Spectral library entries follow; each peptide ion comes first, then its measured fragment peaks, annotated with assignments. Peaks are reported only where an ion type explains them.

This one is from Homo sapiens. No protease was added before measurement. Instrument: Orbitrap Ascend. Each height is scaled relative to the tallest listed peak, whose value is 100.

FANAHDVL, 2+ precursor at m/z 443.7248
110.071 / 8 immonium H
120.081 / 100 immonium F
132.102 / 10 y1
191.118 / 33 a2
219.113 / 9 b2
253.093 / 12 int(HD)
323.147 / 8 int(NAH)
352.163 / 5 int(HDV)
394.185 / 6 int(ANAH)
438.174 / 22 int(NAHD)
483.257 / 11 y4
656.279 / 46 b6
668.337 / 19 y6
727.351 / 22 a7
739.376 / 21 y7
755.350 / 14 b7
Assignment confidence: near certain